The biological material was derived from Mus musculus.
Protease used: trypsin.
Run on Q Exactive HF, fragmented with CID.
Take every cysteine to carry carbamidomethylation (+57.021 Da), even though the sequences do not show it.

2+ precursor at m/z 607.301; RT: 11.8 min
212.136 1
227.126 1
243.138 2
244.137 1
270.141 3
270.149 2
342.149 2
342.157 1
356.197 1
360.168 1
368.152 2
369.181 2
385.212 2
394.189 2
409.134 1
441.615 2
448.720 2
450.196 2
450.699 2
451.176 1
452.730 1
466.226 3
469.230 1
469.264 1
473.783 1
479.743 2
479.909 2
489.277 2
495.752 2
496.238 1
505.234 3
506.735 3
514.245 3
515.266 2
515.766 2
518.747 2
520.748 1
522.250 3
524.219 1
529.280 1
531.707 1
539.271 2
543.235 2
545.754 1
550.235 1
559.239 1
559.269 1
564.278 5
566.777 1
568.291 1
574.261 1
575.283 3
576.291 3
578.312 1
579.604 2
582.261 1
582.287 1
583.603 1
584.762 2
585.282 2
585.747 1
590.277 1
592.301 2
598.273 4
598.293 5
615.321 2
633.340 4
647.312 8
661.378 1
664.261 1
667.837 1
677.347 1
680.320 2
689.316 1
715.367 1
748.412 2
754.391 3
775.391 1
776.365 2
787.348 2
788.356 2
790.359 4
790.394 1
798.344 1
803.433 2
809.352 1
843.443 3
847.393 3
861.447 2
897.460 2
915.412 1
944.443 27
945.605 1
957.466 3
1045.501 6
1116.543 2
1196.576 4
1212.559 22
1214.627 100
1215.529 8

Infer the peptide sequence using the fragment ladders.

Precursor (2+) at m/z 607.301: neutral mass 1212.587 Da.

y series, C-terminal residue first, counted from water plus a proton (19.018):
y ion 505.234: +486.216 = an unread stretch
y ion 647.312: +142.078 = tentatively A + A
y ion 776.365: +129.053 = E
y ion 847.393: +71.028 = A
y ion 944.443: +97.050 = P
y ion 1045.501: +101.058 = T
y ion 1116.543: +71.042 = A
Subtracting the last y ion from MH+: 97.05 = P

That gives PATPAE[gap 142.078][gap 486.216]; these steps do not settle the rest.

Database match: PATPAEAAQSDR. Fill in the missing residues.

142.078: AA, 142.074 by calculation
486.216: QSDR, 486.219 by calculation
Its calculated mass is 1212.573 Da, and the precursor gives 1212.587.

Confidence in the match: very strong, 99%
Fragment matches: 270.141 b(3), 505.234 y(4), 514.245 y(10)-H2O++, 559.239 y(5)-NH3, 598.293 prec-H2O++, 647.312 y(6), 776.365 y(7), 847.393 y(8), 944.443 y(9), 1045.501 y(10), 1116.543 y(11)